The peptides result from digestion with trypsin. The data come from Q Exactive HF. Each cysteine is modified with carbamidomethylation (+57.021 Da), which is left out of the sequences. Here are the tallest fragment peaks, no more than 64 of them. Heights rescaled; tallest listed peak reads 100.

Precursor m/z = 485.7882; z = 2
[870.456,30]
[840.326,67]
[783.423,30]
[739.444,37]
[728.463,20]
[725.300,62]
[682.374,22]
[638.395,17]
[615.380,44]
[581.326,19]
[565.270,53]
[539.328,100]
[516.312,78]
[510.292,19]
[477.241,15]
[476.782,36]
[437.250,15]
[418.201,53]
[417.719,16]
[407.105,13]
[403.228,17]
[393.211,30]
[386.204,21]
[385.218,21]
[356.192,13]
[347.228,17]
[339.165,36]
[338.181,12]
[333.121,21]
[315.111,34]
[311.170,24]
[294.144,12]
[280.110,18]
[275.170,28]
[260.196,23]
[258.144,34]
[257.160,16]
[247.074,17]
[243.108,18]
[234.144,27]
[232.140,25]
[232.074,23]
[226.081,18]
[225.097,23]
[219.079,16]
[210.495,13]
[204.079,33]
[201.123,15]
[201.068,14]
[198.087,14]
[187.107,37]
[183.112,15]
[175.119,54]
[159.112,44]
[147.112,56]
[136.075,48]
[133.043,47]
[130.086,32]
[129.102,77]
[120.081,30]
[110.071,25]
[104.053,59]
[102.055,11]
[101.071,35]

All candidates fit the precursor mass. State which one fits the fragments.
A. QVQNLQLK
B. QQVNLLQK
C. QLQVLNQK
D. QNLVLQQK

D, QNLVLQQK.

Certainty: secure
Marked peaks:
101.071  a1
129.102  y1-H2O
130.086  y1-NH3
147.112  y1
225.097  b2-H2O
226.081  b2-NH3
243.108  b2
257.160  y2-H2O
258.144  y2-NH3
275.170  y2
338.181  b3-H2O
339.165  b3-NH3
356.192  b3
385.218  y3-H2O
386.204  y3-NH3
403.228  y3
437.250  b4-H2O
476.782  precursor-H2O^2
516.312  y4
615.380  y5
728.463  y6
Apparently also in the isolation window: MDCFGEGR (2+), giving y1 175.119, y2 232.140, b2 247.074, b3 407.105, y4 418.201, y5 565.270, y6 725.300, y7 840.326